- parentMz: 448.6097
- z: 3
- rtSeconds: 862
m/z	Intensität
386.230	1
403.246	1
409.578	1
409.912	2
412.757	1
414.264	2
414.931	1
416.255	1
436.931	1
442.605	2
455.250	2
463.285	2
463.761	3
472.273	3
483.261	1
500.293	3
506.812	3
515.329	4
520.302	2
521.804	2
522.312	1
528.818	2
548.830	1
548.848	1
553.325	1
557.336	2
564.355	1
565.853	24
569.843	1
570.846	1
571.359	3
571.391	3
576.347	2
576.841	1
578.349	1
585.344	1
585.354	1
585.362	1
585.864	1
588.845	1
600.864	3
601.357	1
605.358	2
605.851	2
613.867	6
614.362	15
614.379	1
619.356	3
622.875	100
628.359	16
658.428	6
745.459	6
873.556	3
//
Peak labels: 571.391 y5, 658.428 y6 +S, 745.459 y7 +S, 873.556 y8 +K, 515.329 y9++ +R, 565.853 y10++ +T, 622.875 y11++ +N, 521.804 b9++, 578.349 b10++ +L, 506.812 y9-NH3++, 557.336 y10-NH3++, 613.867 y11-H2O++, 614.362 y11-NH3++, 569.843 b10-NH3++, 442.605 precursor-H2O+++, 500.293 int NTRK
Plausible peptides: {"VNTRKSSLRLLG": "99%"}
Modified residues: none
Theoretical neutral mass: 1342.8045 Da
Backbone bonds with an ion: 9 of 11
Protein: ATPase family, AAA domain containing 2B (Atad2b, E9Q166)
Residues: 2-13
Measured neutral mass: 1342.807 Da
Order taken from the database: L8-R9, L11-G12

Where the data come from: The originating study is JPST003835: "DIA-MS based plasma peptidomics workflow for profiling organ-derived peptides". Sample organism: Mus musculus. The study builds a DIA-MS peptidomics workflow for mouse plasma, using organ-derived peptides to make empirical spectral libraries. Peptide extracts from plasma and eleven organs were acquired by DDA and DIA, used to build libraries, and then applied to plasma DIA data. Sample conditions: material: kidney; extract: endogenous peptide extract. Sample preparation did not include digestion with a protease. MS/MS acquired on timsTOF HT.